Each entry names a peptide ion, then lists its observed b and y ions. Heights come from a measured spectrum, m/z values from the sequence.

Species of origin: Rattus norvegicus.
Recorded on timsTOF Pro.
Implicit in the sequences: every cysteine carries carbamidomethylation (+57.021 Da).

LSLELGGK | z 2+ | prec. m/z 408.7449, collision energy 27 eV
261.156=55 y3
314.207=52 b3
374.240=73 y4
503.282=77 y5
556.334=39 b5
616.366=100 y6
703.398=69 y7

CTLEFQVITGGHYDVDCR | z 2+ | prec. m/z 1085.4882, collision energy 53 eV
335.150=100 y2
375.170=36 b3
450.177=93 y3
504.212=49 b4
549.245=67 y4
651.281=64 b5
664.272=50 y5
779.339=51 b6
827.335=22 y6
878.408=62 b7
964.394=82 y7
991.492=22 b8
1021.416=50 y8
1078.437=77 y9
1092.539=21 b9
1179.485=28 y10
1206.582=32 b11
1292.569=32 y11
1391.637=50 y12
1666.764=41 y14

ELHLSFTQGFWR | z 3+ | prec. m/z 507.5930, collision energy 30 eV
361.198=74 y2
380.193=24 b3
493.277=45 b4
508.267=100 y3
565.288=49 y4
580.309=56 b5
693.347=62 y5
727.377=34 b6
794.394=54 y6
828.425=34 b7

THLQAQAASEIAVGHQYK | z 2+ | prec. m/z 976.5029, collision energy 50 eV
310.176=30 y2
352.198=94 b3
438.235=75 y3
480.257=57 b4
551.294=100 b5
575.294=47 y4
632.315=97 y5
679.352=62 b6
750.389=28 b7
802.421=91 y7
821.426=97 b8
908.458=70 b9
915.505=29 y8
1037.501=85 b10
1150.585=63 b11
1202.616=85 y11
1221.622=13 b12
1273.654=44 y12
1472.749=49 y14

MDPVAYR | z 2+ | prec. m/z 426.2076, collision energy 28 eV
338.182=19 y2
409.219=24 y3
508.288=26 y4
605.341=100 y5
720.367=20 y6

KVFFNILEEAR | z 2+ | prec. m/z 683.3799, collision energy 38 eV
246.156=97 y2
375.199=73 y3
504.241=47 y4
617.325=100 y5
730.409=47 y6
749.434=28 b6
844.452=71 y7
862.519=55 b7
991.521=53 y8
1138.589=47 y9
1237.658=29 y10

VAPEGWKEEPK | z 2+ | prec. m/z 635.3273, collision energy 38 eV
630.346=100 y5
816.425=98 y6
873.446=38 y7
1002.489=49 y8
1099.542=58 y9

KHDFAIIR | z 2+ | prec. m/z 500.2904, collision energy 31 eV
266.161=12 b2
288.203=16 y2
381.188=13 b3
401.287=9 y3
472.324=12 y4
528.257=16 b4
599.294=12 b5
619.393=26 y5
712.378=14 b6
734.420=100 y6
825.462=9 b7
871.478=25 y7

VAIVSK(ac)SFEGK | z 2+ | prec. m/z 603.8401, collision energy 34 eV
284.197=48 b3
333.177=37 y3
383.265=51 b4
480.245=6 y4
567.277=46 y5
640.403=32 b6
737.383=70 y6
824.415=100 y7
923.483=55 y8
1003.546=38 b9
1036.567=12 y9
1107.604=28 y10

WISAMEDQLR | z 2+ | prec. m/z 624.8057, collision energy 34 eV
300.171=33 b2
531.289=66 y4
589.280=82 b5
660.331=100 y5
791.372=19 y6
862.409=49 y7
949.441=50 y8
1062.525=40 y9

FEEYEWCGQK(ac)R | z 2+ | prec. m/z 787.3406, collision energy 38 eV
277.118=33 b2
345.224=55 y2
406.161=46 b3
473.283=36 y3
530.305=51 y4
569.224=35 b4
690.335=100 y5
698.267=33 b5
876.414=40 y6
884.346=27 b6
1005.457=51 y7
1168.520=30 y8
1297.563=18 y9
1399.562=29 b10

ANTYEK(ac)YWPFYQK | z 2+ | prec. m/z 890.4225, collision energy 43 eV
275.171=17 y2
287.135=34 b3
438.235=24 y3
450.198=19 b4
579.241=23 b5
585.303=29 y4
682.356=100 y5
749.346=22 b6
868.435=42 y6
912.410=21 b7
1031.499=22 y7
1098.489=23 b8
1195.542=15 b9
1201.604=13 y8
1330.647=14 y9
1493.710=15 y10